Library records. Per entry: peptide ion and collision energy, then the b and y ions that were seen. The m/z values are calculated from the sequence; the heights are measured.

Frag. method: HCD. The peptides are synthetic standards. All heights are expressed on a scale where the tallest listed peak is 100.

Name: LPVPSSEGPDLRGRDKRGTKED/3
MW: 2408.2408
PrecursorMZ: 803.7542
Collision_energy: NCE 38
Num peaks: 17
134.0448 2 y1
211.1441 100 b2
310.2125 13 b3
549.2515 4 y5
581.3022 4 y10^2+
705.3526 4 y6
715.8948 25 y12^2+
788.9075 3 b15^2+
833.4476 44 y7
850.4454 11 y15^2+
914.9667 2 y16^2+
948.4745 8 y8
958.4827 5 y17^2+
979.4731 2 b10
1001.9987 8 y18^2+
1050.5250 36 y19^2+
1100.0592 6 y20^2+

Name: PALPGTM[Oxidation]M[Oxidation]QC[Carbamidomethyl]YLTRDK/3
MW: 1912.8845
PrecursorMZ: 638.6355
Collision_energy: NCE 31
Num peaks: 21
147.1128 6 y1
169.0972 100 b2
262.1397 2 y2
282.1812 26 b3
379.2340 1 b4
418.2408 4 y3
436.2554 1 b5
519.2885 13 y4
615.7839 1 y9^2+
632.3726 11 y5
684.3385 2 b7
689.3016 3 y10^2+
768.3362 8 y12^2+
795.4359 10 y6
816.8625 77 y13^2+
831.3739 1 b8
873.4046 9 y14^2+
908.9232 3 y15^2+
955.4666 10 y7
1083.5251 5 y8
1230.5605 2 y9

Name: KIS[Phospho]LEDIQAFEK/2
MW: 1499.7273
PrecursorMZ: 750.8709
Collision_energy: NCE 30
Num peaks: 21
147.1128 68 y1
242.1863 100 b2
276.1554 70 y2
409.1847 9 b3
423.2238 66 y3
494.2609 62 y4
504.2441 17 b8^2+
539.7626 11 b9^2+
622.3195 60 y5
651.3113 13 b5
735.4036 75 y6
766.3383 38 b6
850.4305 60 y7
879.4223 28 b7
979.4731 74 y8
1007.4809 23 b8
1078.5181 42 b9
1092.5571 77 y9
1225.5864 26 b10
1259.5555 68 y10
1354.6290 23 b11

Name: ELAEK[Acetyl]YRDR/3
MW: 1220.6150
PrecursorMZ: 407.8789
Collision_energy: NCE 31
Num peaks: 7
175.1190 14 y1
290.1459 3 y2
305.1588 6 y4^2+
390.2116 31 y5^2+
454.7329 38 y6^2+
490.2514 100 y7^2+
546.7935 6 y8^2+

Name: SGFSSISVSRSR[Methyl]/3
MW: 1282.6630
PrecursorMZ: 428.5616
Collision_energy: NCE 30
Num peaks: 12
145.0608 7 b2
189.1346 5 y1
276.1666 1 y2
292.1292 3 b3
353.2037 7 y6^2+
409.7458 9 y7^2+
453.2618 34 y8^2+
496.7778 100 y9^2+
519.2997 1 y4
570.3120 36 y10^2+
598.8228 23 y11^2+
705.4002 2 y6

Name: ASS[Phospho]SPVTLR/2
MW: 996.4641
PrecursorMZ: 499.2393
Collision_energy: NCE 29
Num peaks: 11
159.0764 18 b2
175.1190 16 y1
288.2030 7 y2
293.1896 71 y5^2+
326.0748 5 b3
336.7056 3 y6^2+
389.2507 24 y3
488.3191 21 y4
585.3719 100 y5
672.4039 30 y6
839.4023 15 y7

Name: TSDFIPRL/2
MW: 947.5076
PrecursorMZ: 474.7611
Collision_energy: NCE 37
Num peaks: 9
189.0870 25 b2
288.2030 4 y2
304.1139 21 b3
385.2558 100 y3
451.1823 2 b4
498.3398 44 y4
645.4083 98 y5
760.4352 79 y6
847.4672 33 y7

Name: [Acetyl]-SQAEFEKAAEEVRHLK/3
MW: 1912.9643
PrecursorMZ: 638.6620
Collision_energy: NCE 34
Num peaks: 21
147.1128 67 y1
258.1085 28 b2
260.1969 29 y2
326.7163 11 y5^2+
329.1456 35 b3
397.2558 13 y3
458.1881 11 b4
526.7960 15 y9^2+
590.8435 36 y10^2+
652.4253 17 y5
655.3647 21 y11^2+
728.8990 44 y12^2+
781.4679 18 y6
793.4203 78 y13^2+
828.9388 100 y14^2+
884.4366 15 b15^2+
892.9681 12 y15^2+
910.5105 17 y7
981.5476 27 y8
1052.5847 45 y9
1180.6797 13 y10

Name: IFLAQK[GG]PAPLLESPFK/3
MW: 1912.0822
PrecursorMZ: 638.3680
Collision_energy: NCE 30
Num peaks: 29
147.1128 7 y1
261.1598 84 b2
294.1812 2 y2
374.2438 17 b3
391.2340 18 y3
445.2809 6 b4
465.7684 45 y8^2+
478.2660 22 y4
492.2873 3 b8^2+
540.8137 2 b9^2+
549.8134 4 y10^2+
573.3395 5 b5
607.3086 19 y5
670.8823 28 y11^2+
720.3926 37 y6
734.9116 9 y12^2+
761.9351 3 b13^2+
770.4301 17 y13^2+
815.4774 9 b6
826.9722 17 y14^2+
833.4767 18 y7
900.5063 7 y15^2+
912.5302 2 b7
930.5295 79 y8
983.5673 7 b8
1001.5666 10 y9
1080.6200 2 b9
1098.6194 100 y10
1340.7572 6 y11

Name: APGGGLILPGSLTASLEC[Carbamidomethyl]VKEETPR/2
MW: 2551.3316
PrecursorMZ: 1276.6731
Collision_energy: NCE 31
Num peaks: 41
169.0972 2 b2
175.1190 5 y1
226.1186 1 b3
272.1717 10 y2
283.1401 2 b4
340.1616 5 b5
373.2194 10 y3
453.2456 46 b6
502.2620 9 y4
566.3297 86 b7
631.3046 11 y5
679.4138 74 b8
759.3995 10 y6
776.4665 2 b9
833.4880 3 b10
858.4680 2 y7
860.4327 1 y15^2+
920.5200 4 b11
937.4698 26 y17^2+
994.0119 16 y18^2+
1018.4986 10 y8
1033.6040 3 b12
1050.5540 3 y19^2+
1107.0959 1 y20^2+
1134.6517 2 b13
1135.6067 2 y21^2+
1147.5413 9 y9
1164.1174 2 y22^2+
1192.6282 6 y23^2+
1205.6888 2 b14
1241.1545 6 y24^2+
1260.6252 4 y10
1347.6573 12 y11
1418.6945 8 y12
1519.7421 15 y13
1534.8475 2 b17
1632.8262 6 y14
1719.8582 3 y15
1776.8796 7 y16
1873.9324 100 y17
1987.0165 18 y18